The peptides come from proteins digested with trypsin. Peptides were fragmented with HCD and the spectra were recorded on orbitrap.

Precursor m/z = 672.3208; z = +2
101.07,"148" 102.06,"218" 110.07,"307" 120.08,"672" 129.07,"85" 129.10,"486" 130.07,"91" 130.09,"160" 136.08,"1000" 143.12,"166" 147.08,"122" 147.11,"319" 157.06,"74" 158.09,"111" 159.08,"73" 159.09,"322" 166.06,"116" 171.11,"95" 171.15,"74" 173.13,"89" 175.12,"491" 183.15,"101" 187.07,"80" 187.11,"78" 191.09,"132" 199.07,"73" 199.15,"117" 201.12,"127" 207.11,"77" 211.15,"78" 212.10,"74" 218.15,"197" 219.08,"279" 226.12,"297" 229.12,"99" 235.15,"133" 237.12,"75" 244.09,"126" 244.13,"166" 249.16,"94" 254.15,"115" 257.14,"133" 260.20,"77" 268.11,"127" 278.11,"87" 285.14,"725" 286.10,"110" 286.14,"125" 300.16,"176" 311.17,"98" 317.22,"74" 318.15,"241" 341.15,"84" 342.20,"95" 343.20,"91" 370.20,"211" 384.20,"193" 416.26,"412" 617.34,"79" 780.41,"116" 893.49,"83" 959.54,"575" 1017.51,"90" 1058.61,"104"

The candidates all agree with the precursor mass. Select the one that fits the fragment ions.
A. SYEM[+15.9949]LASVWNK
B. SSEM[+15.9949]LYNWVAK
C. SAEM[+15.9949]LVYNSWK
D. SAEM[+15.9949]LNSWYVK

B: SSEM[+15.9949]LYNWVAK.

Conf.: near certain
Fragment ions:
136.08 Y immonium
129.10 y1-H2O
159.09 W immonium
147.11 y1
102.06 E immonium
218.15 y2
130.09 y1-NH3
201.12 y2-NH3
147.08 a2
780.41 y6
286.10 b3-H2O
893.49 y7
617.34 y5
317.22 y3
157.06 b2-H2O